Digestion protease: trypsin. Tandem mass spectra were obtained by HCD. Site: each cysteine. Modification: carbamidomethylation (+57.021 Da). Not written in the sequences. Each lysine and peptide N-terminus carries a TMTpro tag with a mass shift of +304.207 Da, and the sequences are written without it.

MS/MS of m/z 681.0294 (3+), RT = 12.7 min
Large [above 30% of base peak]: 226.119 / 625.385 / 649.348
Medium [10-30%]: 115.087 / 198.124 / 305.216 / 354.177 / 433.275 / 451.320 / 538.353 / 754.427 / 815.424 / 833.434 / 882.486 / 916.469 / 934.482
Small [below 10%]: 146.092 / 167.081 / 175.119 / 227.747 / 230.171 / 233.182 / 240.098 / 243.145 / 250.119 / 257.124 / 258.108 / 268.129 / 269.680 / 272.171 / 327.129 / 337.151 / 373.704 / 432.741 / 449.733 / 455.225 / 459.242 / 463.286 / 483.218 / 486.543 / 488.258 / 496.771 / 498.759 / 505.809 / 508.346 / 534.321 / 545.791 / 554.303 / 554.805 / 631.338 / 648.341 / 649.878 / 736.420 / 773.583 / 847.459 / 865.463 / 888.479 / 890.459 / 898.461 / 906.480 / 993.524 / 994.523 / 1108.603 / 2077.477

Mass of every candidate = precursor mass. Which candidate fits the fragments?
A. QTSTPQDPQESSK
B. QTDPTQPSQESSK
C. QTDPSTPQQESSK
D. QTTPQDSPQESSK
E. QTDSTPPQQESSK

QTDPSTPQQESSK, listed as C.

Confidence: confident, 99%
What each peak is: 451.320 is y1+ | 538.353 is y2+ | 269.680 is y2++ | 625.385 is y3+ | 754.427 is y4+ | 882.486 is y5+ | 554.303 is y7++ | 648.341 is y9++ | 433.275 is b1+ | 534.321 is b2+ | 649.348 is b3+ | 833.434 is b5+ | 934.482 is b6+ | 736.420 is y4-H2O+ | 865.463 is y5-NH3+ | 432.741 is y5-H2O++ | 993.524 is y6-NH3+ | 496.771 is y6-H2O++ | 545.791 is y7-NH3++ | 631.338 is b3-H2O+ | 815.424 is b5-H2O+ | 916.469 is b6-H2O+ | 906.480 is a6+ | 198.124 is internal PQ-CO | 226.119 is internal PQ | 240.098 is internal QE-H2O | 257.124 is internal QQ | 258.108 is internal QE | 354.177 is internal PQQ | 455.225 is internal TPQQ | 483.218 is internal PQQE | 305.216 is intact tag | 994.523 is y6-NH3+ isotope